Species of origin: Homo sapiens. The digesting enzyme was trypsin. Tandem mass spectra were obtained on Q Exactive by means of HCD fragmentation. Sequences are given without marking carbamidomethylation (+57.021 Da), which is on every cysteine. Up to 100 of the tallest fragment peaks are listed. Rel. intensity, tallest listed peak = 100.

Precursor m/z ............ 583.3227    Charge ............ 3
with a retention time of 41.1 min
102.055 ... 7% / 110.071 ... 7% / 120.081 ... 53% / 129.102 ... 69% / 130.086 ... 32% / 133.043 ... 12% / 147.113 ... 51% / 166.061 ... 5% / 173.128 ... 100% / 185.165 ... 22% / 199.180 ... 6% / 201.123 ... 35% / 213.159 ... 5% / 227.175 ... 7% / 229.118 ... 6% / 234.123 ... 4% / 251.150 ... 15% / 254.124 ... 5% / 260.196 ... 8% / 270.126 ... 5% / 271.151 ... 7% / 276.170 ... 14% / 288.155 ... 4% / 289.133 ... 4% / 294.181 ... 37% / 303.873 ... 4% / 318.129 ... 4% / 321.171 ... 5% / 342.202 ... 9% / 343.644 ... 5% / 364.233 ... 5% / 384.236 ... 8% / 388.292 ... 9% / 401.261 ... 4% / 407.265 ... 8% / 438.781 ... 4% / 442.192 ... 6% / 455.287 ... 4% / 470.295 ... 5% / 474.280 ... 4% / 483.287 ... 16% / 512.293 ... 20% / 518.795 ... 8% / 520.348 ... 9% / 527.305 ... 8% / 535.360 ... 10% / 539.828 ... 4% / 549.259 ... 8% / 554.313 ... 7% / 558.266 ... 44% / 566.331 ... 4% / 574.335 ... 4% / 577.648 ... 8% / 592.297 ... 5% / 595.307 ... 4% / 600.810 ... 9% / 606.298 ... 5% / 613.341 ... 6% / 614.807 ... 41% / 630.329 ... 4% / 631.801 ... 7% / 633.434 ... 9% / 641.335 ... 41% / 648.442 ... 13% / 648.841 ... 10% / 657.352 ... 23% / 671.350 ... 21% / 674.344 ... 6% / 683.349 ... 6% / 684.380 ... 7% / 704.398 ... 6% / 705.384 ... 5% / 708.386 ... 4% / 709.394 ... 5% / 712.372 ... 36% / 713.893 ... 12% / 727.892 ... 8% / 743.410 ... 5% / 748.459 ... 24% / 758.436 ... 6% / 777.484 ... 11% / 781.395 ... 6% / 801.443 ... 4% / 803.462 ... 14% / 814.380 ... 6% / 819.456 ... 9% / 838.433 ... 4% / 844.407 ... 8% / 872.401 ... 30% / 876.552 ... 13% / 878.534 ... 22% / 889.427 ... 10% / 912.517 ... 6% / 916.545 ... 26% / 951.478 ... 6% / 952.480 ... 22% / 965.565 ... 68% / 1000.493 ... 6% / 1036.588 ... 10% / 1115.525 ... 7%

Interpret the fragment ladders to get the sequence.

Precursor m/z 583.3227 at 3+ works out to 1746.946 Da neutral mass.

The y-ion series, read from the C-terminus, with a start of 19.018 (water plus a proton):
y1 147.113: +128.095 = K
y2 294.181: +147.068 = F
y3 407.265: +113.084 = L/I
y4 520.348: +113.083 = L/I
y5 633.434: +113.086 = L/I
y6 748.459: +115.025 = D
y7 876.552: +128.093 = K
y8 1036.588: +160.036 = C(+57.02)
Last y ion to whole peptide (MH+): 711.37 = a gap that this step does not resolve

The b series goes from the N-terminus, and its starting value is a proton (1.007):
b2 271.151: +270.144 = a gap, perhaps N + R
b3 384.236: +113.085 = L/I
b4 512.293: +128.057 = Q
b5 641.335: +129.042 = E
b6 712.372: +71.037 = A
b7 872.401: +160.029 = C(+57.02)
b8 1000.493: +128.092 = K
b9 1115.525: +115.032 = D

The steps fix <gap 270.144>LQEACKDLLLFK, where a mass stands for residues that they leave open. L is written for L/I.

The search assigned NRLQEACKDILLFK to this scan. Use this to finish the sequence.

NR accounts for the 270.144 gap (calc. 270.144).
Peptide mass: 1746.945 Da (calculated).

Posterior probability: 99%
Matched peaks:
147.113: y1
294.181: y2
407.265: y3
520.348: y4
633.434: y5
748.459: y6
876.552: y7
438.781: y7++
1036.588: y8
518.795: y8++
554.313: y9++
271.151: b2
384.236: b3
512.293: b4
641.335: b5
321.171: b5++
712.372: b6
872.401: b7
1000.493: b8
1115.525: b9
558.266: b9++
614.807: b10++
671.350: b11++
727.892: b12++
129.102: y1-H2O
130.086: y1-NH3
276.170: y2-H2O
254.124: b2-NH3
549.259: b9-H2O++
606.298: b10-NH3++
613.341: a5
684.380: a6
844.407: a7
577.648: p-NH3+++
199.180: internal IL-CO
201.123: internal DI-CO
227.175: internal IL
229.118: internal DI
289.133: internal CK
342.202: internal DIL
455.287: internal DILL
470.295: internal KDIL
102.055: imm(E)
120.081: imm(F)
133.043: imm(C(cam))